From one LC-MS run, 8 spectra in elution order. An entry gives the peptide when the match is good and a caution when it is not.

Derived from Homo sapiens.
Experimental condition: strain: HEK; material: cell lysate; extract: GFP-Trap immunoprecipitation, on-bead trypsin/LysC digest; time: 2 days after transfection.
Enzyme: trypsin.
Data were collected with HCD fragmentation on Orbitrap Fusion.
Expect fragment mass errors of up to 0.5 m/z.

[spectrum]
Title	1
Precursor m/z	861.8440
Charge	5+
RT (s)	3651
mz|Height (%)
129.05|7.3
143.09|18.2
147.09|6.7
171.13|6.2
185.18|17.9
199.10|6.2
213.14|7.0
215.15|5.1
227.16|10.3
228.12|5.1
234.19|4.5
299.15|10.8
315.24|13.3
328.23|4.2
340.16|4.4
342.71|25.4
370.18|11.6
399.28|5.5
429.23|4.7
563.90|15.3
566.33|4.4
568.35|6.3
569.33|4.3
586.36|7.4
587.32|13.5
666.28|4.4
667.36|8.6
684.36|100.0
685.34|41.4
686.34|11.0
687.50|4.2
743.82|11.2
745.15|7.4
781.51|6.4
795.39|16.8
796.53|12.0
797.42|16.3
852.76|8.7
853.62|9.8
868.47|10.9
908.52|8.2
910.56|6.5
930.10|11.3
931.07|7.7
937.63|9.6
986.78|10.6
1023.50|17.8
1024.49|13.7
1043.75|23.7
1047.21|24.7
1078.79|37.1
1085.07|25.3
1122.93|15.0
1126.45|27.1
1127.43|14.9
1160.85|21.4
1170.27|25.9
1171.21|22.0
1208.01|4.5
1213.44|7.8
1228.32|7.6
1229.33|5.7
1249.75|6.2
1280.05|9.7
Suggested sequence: AVQADGQVKECYQSHRDTIVLLCKPEPELNAAIPSANPAK isolated at M+1
Certainty: high, 90%
Peak labels:
| m/z | ion |
|---|---|
| 684.36 | y7 |
| 685.34 | y7 isotope |
| 1170.27 | b32(3+) |
| 342.71 | y7(2+) |
| 1047.21 | b28(3+) |
| 143.09 | a2 |
| 797.42 | y8 |
| 1122.93 | b30(3+) |
| 587.32 | y6 |
| 315.24 | y3 |
| 370.18 | b4 |
| 743.82 | b20(3+) |
| 868.47 | y9 |
| 299.15 | b3 |
| 853.62 | b23(3+) |
| 1280.05 | b23(2+) |
| 667.36 | y7-NH3 |
| 1228.32 | b22(2+) |
| 129.05 | y1-H2O |
| 147.09 | y1 |
| 171.13 | b2 |
| 399.28 | y8(2+) |
| 215.15 | y4(2+) |
| 429.23 | y4 |
| 666.28 | y7-H2O |

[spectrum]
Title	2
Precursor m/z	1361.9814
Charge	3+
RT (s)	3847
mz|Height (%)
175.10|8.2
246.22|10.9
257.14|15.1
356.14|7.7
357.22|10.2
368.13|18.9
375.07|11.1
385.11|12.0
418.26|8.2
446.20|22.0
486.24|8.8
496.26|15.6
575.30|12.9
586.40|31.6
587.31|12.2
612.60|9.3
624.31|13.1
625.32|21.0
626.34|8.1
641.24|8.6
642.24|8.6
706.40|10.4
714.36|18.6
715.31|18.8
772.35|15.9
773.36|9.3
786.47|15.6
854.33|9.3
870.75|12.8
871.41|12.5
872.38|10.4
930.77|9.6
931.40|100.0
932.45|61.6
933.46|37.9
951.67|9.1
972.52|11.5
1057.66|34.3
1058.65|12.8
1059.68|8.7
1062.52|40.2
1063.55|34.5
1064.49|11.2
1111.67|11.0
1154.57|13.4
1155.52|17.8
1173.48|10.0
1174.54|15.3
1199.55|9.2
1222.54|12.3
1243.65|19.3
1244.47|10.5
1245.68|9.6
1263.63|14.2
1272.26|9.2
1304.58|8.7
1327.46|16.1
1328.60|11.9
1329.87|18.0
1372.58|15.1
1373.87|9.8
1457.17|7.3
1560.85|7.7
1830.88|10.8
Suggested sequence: TQHEEFVTSLAQQQQQQQQQQQQLQMPQ(deam)MEAEVK
Certainty: low, 40%
Close rivals: TQHEEFVTSLAQQQQQQQQQQQQLQ(deam)MPQMEAEVK (very low, 20%); TQHEEFVTSLAQQQQQQQQQQQQLQMPQMEAEVK isolated at M+1 (very low, 20%); TQHEEFVTSLAQ(deam)QQQQQQQQQQQLQMPQMEAEVK (very low, 5%)
Peak labels, assuming the first:
| m/z | ion |
|---|---|
| 932.45 | y8 |
| 933.46 | y8 isotope |
| 1063.55 | y9 |
| 446.20 | y4 |
| 625.32 | b5 |
| 1243.65 | b11 |
| 1155.52 | b10-NH3 |
| 772.35 | b6 |
| 496.26 | b4 |
| 1174.54 | y10-NH3 |
| 1154.57 | b10-H2O |
| 575.30 | y5 |
| 871.41 | b7 |
| 972.52 | b8 |
| 1064.49 | y9 isotope |
| 246.22 | y2 |
| 1244.47 | b11 isotope |
| 706.40 | y6 |
| 357.22 | y3-H2O |
| 1173.48 | y10-H2O |
| 854.33 | b7-NH3 |
| 773.36 | b6 isotope |
| 1304.58 | y11 |
| 418.26 | y7(2+) |
| 626.34 | b5 isotope |
| 1560.85 | y13 |
| 1457.17 | y24(2+) |

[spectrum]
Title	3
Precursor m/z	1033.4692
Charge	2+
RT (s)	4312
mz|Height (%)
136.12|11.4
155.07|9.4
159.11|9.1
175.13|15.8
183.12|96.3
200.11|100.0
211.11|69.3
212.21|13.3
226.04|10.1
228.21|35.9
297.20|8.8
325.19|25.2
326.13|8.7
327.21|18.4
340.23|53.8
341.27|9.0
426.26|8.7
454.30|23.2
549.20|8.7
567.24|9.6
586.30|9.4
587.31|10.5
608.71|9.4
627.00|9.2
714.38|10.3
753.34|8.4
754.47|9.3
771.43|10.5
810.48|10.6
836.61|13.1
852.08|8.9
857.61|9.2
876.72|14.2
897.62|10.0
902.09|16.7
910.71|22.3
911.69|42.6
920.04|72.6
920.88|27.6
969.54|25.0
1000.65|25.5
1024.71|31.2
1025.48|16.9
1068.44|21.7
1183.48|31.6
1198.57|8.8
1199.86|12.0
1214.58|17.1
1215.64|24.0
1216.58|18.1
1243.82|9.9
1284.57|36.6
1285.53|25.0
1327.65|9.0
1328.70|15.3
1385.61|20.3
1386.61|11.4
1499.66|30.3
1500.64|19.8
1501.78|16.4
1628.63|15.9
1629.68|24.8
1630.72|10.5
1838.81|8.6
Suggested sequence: NLPIENTTDCLSTM[+15.9949]AS[-18.0106]VCR
Certainty: very low, 15%
Close rivals: NLPIENTTDCLST[-18.0106]M[+15.9949]ASVCR (very low, 10%); NLPIENTTDCLS[-18.0106]TM[+15.9949]ASVCR (very low, 10%)
Peak labels, assuming the first:
| m/z | ion |
|---|---|
| 200.11 | a2 |
| 920.04 | y17(2+) |
| 211.11 | b2-NH3 |
| 1284.57 | y12 |
| 228.21 | b2 |
| 1183.48 | y11 |
| 1024.71 | precursor-H2O(2+) |
| 1499.66 | y14 |
| 325.19 | b3 |
| 1285.53 | y12 isotope |
| 1068.44 | y10 |
| 1385.61 | y13 |
| 1500.64 | y14 isotope |
| 1214.58 | b11 |
| 1628.63 | y15 |
| 175.13 | y1 |
| 1386.61 | y13 isotope |
| 567.24 | b5 |
| 754.47 | a7 |
| 297.20 | a3 |
| 1838.81 | y17 |

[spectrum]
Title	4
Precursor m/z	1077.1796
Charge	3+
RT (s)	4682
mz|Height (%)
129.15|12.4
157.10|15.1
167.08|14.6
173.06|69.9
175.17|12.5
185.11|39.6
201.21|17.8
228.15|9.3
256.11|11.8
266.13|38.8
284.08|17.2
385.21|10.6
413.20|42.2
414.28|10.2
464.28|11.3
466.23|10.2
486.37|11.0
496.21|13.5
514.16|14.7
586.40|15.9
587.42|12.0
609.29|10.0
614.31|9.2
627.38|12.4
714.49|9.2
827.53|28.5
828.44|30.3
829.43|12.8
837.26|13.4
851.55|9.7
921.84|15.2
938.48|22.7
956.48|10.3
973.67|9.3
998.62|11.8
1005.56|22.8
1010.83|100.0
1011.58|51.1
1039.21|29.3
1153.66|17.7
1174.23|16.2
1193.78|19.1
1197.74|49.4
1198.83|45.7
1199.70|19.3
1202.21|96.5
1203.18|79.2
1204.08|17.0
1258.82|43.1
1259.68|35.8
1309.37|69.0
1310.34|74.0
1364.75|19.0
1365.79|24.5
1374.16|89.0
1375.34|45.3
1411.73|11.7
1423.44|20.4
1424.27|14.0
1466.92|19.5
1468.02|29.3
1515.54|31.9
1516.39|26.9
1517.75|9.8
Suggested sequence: unassigned

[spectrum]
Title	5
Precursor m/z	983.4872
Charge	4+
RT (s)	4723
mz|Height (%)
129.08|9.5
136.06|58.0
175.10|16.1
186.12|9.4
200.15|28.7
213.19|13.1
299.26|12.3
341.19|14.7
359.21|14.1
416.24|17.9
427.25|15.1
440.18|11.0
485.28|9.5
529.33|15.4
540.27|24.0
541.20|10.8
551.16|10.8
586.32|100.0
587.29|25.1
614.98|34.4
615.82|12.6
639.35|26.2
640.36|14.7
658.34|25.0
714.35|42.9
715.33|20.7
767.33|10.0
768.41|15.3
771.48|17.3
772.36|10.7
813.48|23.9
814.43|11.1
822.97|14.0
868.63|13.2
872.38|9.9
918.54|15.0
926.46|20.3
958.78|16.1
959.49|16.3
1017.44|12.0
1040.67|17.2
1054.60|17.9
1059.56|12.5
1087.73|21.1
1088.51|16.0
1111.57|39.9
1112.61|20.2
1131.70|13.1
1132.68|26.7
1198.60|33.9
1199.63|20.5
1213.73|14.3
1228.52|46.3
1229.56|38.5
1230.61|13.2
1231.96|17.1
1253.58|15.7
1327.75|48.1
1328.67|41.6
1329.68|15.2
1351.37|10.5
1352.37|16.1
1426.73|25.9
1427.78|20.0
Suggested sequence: ACYLSINPQKDETLETEKAQYYLPDGSTIEIGPSR isolated at M+1
Certainty: high, 85%
Peak labels:
| m/z | ion |
|---|---|
| 136.06 | imm. Y |
| 1228.52 | y12 |
| 1229.56 | y12 isotope |
| 614.98 | y12(2+) |
| 1198.60 | y32(3+) |
| 658.34 | y6 |
| 416.24 | y4 |
| 771.48 | y7 |
| 959.49 | y9 |
| 175.10 | y1 or b2 |
| 529.33 | y5 |
| 341.19 | y3-H2O |
| 1213.73 | b21(2+) |
| 359.21 | y3 |
| 1131.70 | y11 or y30(3+) |
| 772.36 | y7 isotope |
| 872.38 | y8 |

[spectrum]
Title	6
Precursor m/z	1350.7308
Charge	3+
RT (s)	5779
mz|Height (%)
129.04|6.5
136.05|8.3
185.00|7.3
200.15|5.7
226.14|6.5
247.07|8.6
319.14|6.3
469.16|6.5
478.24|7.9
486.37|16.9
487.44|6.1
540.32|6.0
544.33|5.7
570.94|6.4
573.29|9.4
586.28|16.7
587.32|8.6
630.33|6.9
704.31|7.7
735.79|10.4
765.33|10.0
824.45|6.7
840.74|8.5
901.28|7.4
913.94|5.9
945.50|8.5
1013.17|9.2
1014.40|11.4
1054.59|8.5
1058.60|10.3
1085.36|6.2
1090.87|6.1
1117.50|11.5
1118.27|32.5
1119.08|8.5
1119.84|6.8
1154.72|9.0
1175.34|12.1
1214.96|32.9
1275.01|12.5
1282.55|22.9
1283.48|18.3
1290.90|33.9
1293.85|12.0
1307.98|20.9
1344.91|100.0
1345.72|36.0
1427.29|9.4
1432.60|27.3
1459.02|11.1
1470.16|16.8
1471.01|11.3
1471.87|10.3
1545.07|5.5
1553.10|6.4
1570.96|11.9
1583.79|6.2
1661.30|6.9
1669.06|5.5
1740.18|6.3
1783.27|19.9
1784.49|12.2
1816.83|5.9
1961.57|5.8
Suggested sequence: KDGNASGTTLLEALDCILPPTRPTDKPLRLPLQDVYK isolated at M+1
Certainty: very low, 35%
Peak labels:
| m/z | ion |
|---|---|
| 1290.90 | b25(2+) |
| 1282.55 | y22(2+) |
| 1307.98 | y36(3+) |
| 1783.27 | y15 |
| 486.37 | b5 |
| 1470.16 | y12 |
| 1471.01 | y12 isotope |
| 1459.02 | a15 |
| 735.79 | y12(2+) |
| 1058.60 | b11 |
| 765.33 | y6 |
| 573.29 | b6 |
| 945.50 | b10 |
| 136.05 | imm. Y |
| 630.33 | b7 |
| 226.14 | b2-H2O |
| 1553.10 | y27(2+) |
| 487.44 | b5 isotope |
| 1669.06 | y14-NH3 |

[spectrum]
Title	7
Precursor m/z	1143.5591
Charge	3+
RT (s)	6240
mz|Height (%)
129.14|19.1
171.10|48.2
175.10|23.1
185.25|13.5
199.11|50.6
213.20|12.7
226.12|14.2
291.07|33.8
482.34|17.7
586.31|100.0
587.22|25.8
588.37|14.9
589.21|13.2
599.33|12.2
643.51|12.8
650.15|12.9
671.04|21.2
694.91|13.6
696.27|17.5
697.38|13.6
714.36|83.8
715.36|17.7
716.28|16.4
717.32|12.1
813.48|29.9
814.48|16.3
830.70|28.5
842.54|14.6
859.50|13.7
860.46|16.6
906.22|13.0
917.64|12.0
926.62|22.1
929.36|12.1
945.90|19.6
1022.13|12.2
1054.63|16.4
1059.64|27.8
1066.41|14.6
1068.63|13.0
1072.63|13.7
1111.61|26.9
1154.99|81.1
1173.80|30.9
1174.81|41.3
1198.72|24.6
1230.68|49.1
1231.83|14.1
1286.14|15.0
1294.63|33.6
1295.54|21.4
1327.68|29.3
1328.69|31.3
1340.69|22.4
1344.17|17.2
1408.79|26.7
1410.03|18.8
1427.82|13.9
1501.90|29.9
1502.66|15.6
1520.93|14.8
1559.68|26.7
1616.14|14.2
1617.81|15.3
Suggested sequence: VVLDGEEVQIDILDTAGQ(deam)EDYAAIRDNYFR
Certainty: low, 40%
Close rivals: VVLDGEEVQ(deam)IDILDTAGQEDYAAIRDNYFR (very low, 20%); VVLDGEEVQIDILDTAGQEDYAAIRDN(deam)YFR (very low, 10%)
Peak labels, assuming the first:
| m/z | ion |
|---|---|
| 714.36 | y5 |
| 199.11 | b2 |
| 1230.68 | y21(2+) |
| 171.10 | a2 |
| 1294.63 | y22(2+) |
| 1173.80 | y20(2+) |
| 813.48 | a8 |
| 1501.90 | y26(2+) |
| 1408.79 | y24(2+) |
| 1559.68 | y27(2+) |
| 175.10 | y1 |
| 945.90 | y16(2+) |
| 715.36 | y5 isotope |
| 696.27 | y5-H2O |
| 1344.17 | y23(2+) |
| 1054.63 | y8 |
| 1616.14 | y28(2+) |
| 599.33 | y4 |

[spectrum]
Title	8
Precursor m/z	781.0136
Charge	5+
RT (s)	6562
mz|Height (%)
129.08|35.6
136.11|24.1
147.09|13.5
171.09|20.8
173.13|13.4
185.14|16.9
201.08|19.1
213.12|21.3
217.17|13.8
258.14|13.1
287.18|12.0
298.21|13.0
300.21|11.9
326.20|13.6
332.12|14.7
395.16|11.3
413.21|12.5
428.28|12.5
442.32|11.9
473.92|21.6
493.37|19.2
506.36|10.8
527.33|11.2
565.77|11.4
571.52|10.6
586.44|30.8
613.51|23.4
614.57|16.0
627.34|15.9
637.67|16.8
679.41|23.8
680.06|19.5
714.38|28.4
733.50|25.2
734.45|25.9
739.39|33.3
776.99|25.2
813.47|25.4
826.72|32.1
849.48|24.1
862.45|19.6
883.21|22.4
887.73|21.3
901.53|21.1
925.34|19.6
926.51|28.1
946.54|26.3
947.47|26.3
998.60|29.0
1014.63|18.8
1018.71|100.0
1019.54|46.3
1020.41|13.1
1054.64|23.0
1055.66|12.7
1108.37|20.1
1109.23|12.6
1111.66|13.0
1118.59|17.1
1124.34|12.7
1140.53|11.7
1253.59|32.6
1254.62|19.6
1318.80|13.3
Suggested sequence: VAEQVGIDRGDIPDLSQAPSSLLDALEQHLASLEGKK isolated at M+1
Certainty: high, 85%
Peak labels:
| m/z | ion |
|---|---|
| 1018.71 | y19(2+) |
| 129.08 | y1-H2O |
| 1253.59 | b12 |
| 826.72 | y15(2+) |
| 714.38 | y7-H2O |
| 926.51 | y17(2+) |
| 733.50 | b14(2+) |
| 679.41 | b7-H2O or y19(3+) |
| 883.21 | y16(2+) or y25(3+) |
| 171.09 | b2 |
| 1254.62 | b12 isotope |
| 1118.59 | y21(2+) |
| 627.34 | b12(2+) |
| 332.12 | y3 |
| 147.09 | y1 |
| 258.14 | y2-NH3 |
| 428.28 | b4 |
| 300.21 | b3 |
| 1140.53 | b11 |
| 527.33 | b5 |